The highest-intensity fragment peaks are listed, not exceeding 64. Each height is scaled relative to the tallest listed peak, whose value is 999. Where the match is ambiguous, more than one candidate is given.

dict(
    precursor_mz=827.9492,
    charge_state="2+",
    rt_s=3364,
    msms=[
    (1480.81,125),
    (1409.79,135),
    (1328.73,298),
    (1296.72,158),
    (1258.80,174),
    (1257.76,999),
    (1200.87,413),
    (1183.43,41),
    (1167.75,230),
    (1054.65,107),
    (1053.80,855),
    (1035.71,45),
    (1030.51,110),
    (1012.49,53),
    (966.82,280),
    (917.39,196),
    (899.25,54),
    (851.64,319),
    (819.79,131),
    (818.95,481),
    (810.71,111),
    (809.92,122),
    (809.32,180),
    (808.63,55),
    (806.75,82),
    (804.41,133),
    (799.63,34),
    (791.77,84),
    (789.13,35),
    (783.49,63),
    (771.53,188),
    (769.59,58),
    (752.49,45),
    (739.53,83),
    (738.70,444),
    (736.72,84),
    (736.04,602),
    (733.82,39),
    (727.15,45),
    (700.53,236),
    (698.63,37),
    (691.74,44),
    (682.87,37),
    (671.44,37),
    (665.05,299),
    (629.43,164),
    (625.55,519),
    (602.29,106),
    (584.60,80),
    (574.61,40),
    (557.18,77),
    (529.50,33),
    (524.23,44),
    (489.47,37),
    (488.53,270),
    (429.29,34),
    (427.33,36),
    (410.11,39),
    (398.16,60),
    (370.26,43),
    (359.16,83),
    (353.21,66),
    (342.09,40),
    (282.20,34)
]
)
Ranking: {"IAAAAGFSDIIHELAR": "very strong"}
Mods: none
Formula: C74H119N21O22
Calculated mass: 1653.8839 Da
Explained intensity: 82%
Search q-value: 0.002
Source protein: Ankyrin repeat domain-containing protein 55 (ANKRD55, Q3KP44)
Location: 237-252
Organism: Homo sapiens
Residues the ladder does not order: none
Peak annotations:
359.16 → y3
488.53 → y4
625.55 → y5
738.70 → y6
851.64 → y7
966.82 → y8
1053.80 → y9
1200.87 → y10
1257.76 → y11
629.43 → y11^2
1328.73 → y12
665.05 → y12^2
700.53 → y13^2
736.04 → y14^2
771.53 → y15^2
398.16 → b5
602.29 → b7
804.41 → b9
917.39 → b10
1030.51 → b11
1167.75 → b12
1296.72 → b13
1409.79 → b14
1480.81 → b15
1035.71 → y9-H2O
727.15 → y14-H2O^2
671.44 → b8-H2O
370.26 → a5
427.33 → a6
574.61 → a7
818.95 → precursor-H2O^2
489.47 → y4 iso1
739.53 → y6 iso1
1054.65 → y9 iso1
1258.80 → y11 iso1

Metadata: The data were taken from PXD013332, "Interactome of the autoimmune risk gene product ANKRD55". Derived from Homo sapiens. Recorded for this sample: strain: HEK293; material: cells; genotype: overexpression of FLAG-ANKRD55 isoform 001; extract: nuclear extract, FLAG immunoprecipitate; method: nanoLC-MS/MS, LTQ Orbitrap XL, DDA CID. Digested with trypsin. Fragmented using CID. MS2 resolution: low (0.5 m/z tolerance).